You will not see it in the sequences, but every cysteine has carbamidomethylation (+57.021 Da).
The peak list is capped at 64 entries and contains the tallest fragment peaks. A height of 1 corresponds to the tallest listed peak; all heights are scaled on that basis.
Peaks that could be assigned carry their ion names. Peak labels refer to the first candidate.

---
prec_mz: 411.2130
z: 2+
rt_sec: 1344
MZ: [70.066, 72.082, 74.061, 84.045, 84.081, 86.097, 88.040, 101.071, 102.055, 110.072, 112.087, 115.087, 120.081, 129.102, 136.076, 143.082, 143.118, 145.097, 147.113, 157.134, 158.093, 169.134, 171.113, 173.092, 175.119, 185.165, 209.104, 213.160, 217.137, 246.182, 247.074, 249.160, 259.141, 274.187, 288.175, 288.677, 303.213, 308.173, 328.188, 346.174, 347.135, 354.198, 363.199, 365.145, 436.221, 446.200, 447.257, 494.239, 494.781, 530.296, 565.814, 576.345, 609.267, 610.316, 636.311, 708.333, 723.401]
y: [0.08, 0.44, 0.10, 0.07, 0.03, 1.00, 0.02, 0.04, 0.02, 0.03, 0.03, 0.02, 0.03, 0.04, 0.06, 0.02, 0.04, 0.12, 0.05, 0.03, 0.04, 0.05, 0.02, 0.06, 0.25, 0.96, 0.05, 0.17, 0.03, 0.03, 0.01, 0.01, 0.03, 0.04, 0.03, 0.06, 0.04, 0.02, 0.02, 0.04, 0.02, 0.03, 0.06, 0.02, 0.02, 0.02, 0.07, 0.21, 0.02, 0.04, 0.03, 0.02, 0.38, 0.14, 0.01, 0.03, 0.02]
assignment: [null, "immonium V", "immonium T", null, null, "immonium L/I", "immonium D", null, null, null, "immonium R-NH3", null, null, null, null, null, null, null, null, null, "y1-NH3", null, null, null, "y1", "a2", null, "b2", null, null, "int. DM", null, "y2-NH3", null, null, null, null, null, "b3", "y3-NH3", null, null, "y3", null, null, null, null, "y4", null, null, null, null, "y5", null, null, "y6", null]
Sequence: LVDMSTR (0.99)
Mods: none
Elemental formula: C33H60N10O12S
Bond coverage: 5 of 6
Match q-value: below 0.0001
Protein match: Helicase (FRAAL0248, Q0RU19)
Residues: 924-930
Order taken from the database: S5-T6

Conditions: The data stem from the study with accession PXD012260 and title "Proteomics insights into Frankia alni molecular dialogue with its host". Sample organism: Frankia alni ACN14a. Sample conditions: strain: ACN14a. For digestion, trypsin was used. Mass spectrometer: Q Exactive.